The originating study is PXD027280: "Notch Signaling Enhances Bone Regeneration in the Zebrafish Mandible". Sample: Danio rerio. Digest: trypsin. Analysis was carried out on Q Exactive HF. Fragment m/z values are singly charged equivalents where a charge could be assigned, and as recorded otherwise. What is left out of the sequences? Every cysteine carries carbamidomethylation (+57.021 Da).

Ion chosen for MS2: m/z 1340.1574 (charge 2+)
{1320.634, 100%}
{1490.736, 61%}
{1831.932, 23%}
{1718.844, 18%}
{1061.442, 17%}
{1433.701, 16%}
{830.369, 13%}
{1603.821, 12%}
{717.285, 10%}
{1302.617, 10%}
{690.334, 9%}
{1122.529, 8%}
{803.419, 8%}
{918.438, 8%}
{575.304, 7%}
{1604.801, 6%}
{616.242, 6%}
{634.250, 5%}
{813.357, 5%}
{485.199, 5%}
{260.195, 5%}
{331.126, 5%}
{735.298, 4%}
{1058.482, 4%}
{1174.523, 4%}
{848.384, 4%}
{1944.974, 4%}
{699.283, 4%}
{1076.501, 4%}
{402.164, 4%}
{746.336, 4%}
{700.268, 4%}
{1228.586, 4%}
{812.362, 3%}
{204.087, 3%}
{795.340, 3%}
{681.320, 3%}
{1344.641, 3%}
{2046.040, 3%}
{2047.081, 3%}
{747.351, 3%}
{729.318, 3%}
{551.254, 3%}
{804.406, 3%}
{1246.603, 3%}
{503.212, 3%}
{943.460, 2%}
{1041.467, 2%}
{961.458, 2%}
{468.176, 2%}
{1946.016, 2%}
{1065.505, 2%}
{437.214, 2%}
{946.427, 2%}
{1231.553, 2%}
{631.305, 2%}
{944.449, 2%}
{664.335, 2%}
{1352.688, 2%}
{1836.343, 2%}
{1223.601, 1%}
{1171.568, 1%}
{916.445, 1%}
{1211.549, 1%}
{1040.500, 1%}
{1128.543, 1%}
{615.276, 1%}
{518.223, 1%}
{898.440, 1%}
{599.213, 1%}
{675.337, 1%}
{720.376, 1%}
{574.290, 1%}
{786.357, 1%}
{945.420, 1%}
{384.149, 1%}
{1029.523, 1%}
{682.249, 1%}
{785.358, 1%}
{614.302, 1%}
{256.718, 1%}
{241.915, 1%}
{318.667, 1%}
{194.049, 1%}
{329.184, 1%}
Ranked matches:
1. TNDATMTILDIGLPTGFDIDEADLK, 0.99
Error: +0.2 ppm
Share of listed intensity explained: 75%
From protein: Complement C3 (c3a.2, Q3MU74)
Residues: 1384-1408
Species: Danio rerio
Order not shown by the fragments: T1-D3, E21-D23, L24-K25
Labelled peaks: 260.195 [y2], 575.304 [y5], 690.334 [y6], 803.419 [y7], 918.438 [y8], 1065.505 [y9], 1122.529 [y10], 1223.601 [y11], 1320.634 [y12], 1433.701 [y13], 1490.736 [y14], 1603.821 [y15], 1718.844 [y16], 1831.932 [y17], 2046.040 [y19], 331.126 [b3], 402.164 [b4], 503.212 [b5], 634.250 [b6], 735.298 [b7], 848.384 [b8], 961.458 [b9], 1076.501 [b10], 1246.603 [b12], 1302.617 [y12-H2O], 384.149 [b4-H2O], 485.199 [b5-H2O], 616.242 [b6-H2O], 717.285 [b7-H2O], 830.369 [b8-H2O], 943.460 [b9-H2O], 944.449 [b9-NH3], 1058.482 [b10-H2O], 1171.568 [b11-H2O], 1228.586 [b12-H2O], 518.223 [PTGFD internal], 631.305 [PTGFDI internal]